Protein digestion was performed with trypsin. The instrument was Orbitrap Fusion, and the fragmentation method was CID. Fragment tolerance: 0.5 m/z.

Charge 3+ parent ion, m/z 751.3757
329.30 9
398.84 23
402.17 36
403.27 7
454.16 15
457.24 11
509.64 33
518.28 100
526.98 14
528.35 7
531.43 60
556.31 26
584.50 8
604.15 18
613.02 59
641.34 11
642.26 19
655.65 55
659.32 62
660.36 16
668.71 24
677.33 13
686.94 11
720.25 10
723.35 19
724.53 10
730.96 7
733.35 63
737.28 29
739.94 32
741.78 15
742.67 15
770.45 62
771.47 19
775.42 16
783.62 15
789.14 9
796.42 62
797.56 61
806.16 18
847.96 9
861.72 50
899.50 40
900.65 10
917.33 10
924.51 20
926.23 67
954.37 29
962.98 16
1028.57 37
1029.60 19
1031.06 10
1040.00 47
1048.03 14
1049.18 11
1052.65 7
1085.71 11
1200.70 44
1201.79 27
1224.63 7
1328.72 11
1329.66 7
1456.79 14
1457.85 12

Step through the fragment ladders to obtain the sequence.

Precursor at m/z 751.3757 and 3+, hence neutral mass 2251.105 Da.

y ions, from the C-terminus, starting at water plus a proton (19.018):
y? 402.17: +383.15 = residues not identified by this step
y? 531.43: +129.26 = E
y? 659.32: +127.89 = Q
y? 796.42: +137.10 = H
y? 924.51: +128.09 = Q
y? 1052.65: +128.14 = Q
y? 1224.63: +171.98 = a gap consistent with A + T, or D + G
Beyond the last y ion, up to the whole peptide (MH+): 1027.48 = residues not identified by this step

Stepping through the b ions from the N-terminus, beginning from a proton (1.007):
b1 329.30: +328.29 = V with the terminal +229.16
b2 457.24: +127.94 = Q
b3 556.31: +99.07 = V
b5 770.45: +214.14 = a gap consistent with D + V, or L/I + T
b6 899.50: +129.05 = E
b7 1028.57: +129.07 = E
b8 1085.71: +57.14 = G
b9 1200.70: +114.99 = D
b10 1328.72: +128.02 = Q
b11 1456.79: +128.07 = Q

Sequence with mass gaps: (tmt)-VQV[gap 214.14]EEGDQQHQE[gap 383.15].

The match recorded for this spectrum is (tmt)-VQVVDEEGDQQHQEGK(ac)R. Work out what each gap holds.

214.14 Da is VD, whose residues add up to 214.095.
383.15 Da is GK(ac)R, whose residues add up to 383.228.
Calculated mass 2251.103 Da; observed 2251.105 Da.

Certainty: 99%
Peak identities: b1 (329.30); y6++ (398.84); y3 (402.17); y3 M+1 (403.27); b2 (457.24); y8++ (526.98); a3 (528.35); y4 (531.43); b3 (556.31); y9++ (584.50); y10++ (613.02); y5-H2O (641.34); y16+++ or y5-NH3 (642.26); y5 (659.32); y5 M+1 (660.36); y11++ (677.33); y12++ (741.78); b5 (770.45); b5 M+1 (771.47); y6 (796.42); b13++ (861.72); b6 (899.50); b6 M+1 (900.65); y7 (924.51); b14++ (926.23); b15++ (954.37); b7 (1028.57); b7 M+1 (1029.60); b16++ (1040.00); y8 (1052.65); b8 (1085.71); b9 (1200.70); b9 M+1 (1201.79); y10 (1224.63); b10 (1328.72); b10 M+1 (1329.66); b11 (1456.79); b11 M+1 (1457.85)